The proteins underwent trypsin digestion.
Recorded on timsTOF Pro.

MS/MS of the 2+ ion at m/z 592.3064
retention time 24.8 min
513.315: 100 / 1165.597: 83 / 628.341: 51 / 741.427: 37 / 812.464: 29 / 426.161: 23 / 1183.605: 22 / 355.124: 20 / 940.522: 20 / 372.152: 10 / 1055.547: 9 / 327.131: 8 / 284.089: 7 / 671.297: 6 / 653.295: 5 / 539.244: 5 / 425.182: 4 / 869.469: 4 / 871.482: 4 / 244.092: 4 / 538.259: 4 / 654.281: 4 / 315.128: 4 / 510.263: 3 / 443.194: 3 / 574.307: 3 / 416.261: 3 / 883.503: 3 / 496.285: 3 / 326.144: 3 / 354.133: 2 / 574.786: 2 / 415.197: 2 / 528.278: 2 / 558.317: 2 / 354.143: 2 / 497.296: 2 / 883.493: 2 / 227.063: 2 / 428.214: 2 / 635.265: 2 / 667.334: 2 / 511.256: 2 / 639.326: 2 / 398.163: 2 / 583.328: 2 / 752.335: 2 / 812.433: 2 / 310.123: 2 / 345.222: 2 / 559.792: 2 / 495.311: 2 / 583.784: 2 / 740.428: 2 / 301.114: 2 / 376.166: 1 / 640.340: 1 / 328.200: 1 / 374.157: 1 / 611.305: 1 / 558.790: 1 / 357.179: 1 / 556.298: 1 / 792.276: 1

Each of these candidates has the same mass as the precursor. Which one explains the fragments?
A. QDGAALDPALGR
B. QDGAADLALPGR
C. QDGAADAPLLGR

A, sequence QDGAALDPALGR. b and y ions matched to peaks: 14 for A, 12 for B and 11 for C.

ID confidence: firm
Ions assigned:
ion	m/z
b2	244.092
b3-NH3	284.089
b3	301.114
internal DGAA	315.128
y3-NH3	328.200
y3	345.222
b4-H2O	354.143
b4-NH3	355.124
b4	372.152
y4	416.261
b5-H2O	425.182
b5-NH3	426.161
y5-NH3	496.285
y5	513.315
y11++	528.278
b6-H2O	538.259
b6-NH3	539.244
y6	628.341
b7-H2O	653.295
b7	671.297
y7	741.427
y8	812.464
y9	883.503
y10	940.522
y11	1055.547
precursor	1183.605